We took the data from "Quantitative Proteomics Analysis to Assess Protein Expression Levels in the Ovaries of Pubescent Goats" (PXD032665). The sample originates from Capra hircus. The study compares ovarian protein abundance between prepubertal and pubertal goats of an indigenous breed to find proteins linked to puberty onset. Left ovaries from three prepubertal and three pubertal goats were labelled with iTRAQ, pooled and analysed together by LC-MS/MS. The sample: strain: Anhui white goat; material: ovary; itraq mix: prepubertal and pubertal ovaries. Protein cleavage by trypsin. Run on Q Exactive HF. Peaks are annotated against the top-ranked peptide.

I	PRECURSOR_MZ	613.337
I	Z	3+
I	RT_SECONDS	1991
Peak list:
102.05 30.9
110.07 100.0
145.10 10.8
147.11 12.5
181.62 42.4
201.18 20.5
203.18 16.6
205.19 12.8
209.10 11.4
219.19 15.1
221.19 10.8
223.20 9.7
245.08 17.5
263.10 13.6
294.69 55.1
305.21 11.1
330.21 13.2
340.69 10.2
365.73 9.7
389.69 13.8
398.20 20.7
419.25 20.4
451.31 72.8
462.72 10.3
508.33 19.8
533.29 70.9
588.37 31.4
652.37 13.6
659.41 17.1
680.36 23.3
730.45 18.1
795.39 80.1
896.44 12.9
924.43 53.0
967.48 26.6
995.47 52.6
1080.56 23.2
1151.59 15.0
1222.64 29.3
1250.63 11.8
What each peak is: -
Best match: unassigned
Neutral mass: 1836.989 Da